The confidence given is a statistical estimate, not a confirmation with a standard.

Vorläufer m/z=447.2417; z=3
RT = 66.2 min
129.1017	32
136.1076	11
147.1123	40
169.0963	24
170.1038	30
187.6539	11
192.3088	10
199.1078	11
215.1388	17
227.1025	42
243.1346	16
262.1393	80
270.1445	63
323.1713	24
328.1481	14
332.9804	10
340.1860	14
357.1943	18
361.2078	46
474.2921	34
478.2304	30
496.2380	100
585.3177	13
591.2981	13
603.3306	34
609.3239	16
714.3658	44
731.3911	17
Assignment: PATPEIQEIVDK
Match confidence: 0.99
Modified residues: none; Molecular formula: C59H98N14O21; Calculated monoisotopic mass: 1338.7031 Da; Mass error: +0.1 ppm; Share of listed intensity explained: 86%; Source protein: Cystatin-A (CSTA, P01040); Location: 11-22; Species: Homo sapiens; Neutral mass: 1338.703 Da; Order not shown by the fragments: P1-A2, P4-E5
Assignments:
496.2380 → b5
262.1393 → y2
270.1445 → b3
361.2078 → y3
714.3658 → y6-NH3
227.1025 → int PE
147.1123 → y1
603.3306 → y5
474.2921 → y4
129.1017 → y1-H2O
478.2304 → b5-H2O
169.0963 → b2
357.1943 → y6-H2O^2
731.3911 → y6
215.1388 → int EI-CO
243.1346 → int EI
609.3239 → b6
340.1860 → int PEI
328.1481 → int TPE
585.3177 → y5-H2O
199.1078 → int TP

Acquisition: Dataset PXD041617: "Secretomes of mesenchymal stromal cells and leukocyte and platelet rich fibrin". The origin of the sample is Homo sapiens. The study compares the secreted proteome of human bone marrow mesenchymal stromal cells with that of leukocyte- and platelet-rich fibrin, an established growth-factor therapy, in the context of wound healing and regeneration. Conditioned media from three donors per group were analysed by label-free quantitative proteomics, with an additional pooled sample per group. Recorded for this sample: material: L-PRF conditioned medium; extract: conditioned medium, 3 kDa ultrafiltration. Protease used: trypsin. MS instrument: LTQ Orbitrap Elite | fragmentation: HCD.